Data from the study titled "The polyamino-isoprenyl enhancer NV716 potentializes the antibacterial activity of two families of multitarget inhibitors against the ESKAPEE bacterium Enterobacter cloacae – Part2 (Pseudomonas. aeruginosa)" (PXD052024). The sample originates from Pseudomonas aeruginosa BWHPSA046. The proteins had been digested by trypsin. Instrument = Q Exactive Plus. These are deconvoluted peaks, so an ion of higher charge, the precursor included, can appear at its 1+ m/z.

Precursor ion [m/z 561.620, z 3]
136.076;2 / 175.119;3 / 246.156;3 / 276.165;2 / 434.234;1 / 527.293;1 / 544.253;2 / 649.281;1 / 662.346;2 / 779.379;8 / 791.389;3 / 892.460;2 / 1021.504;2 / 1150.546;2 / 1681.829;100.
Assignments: 175.119 -> y1; 276.165 -> y2; 434.234 -> y4; 527.293 -> b4; 662.346 -> y6; 779.379 -> b6; 791.389 -> y7; 892.460 -> b7; 1021.504 -> b8; 1150.546 -> b9
Putative peptide: RLEQHDLEEVASTR
Certainty: near certain
Chemical formula: C69H115N23O26
Intensity explained: 18%
Cleavages seen: 8 of 13
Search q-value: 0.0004
Taxon: Pseudomonas aeruginosa
Stretches of unproven order: R1-Q4, H5-D6, A11-S12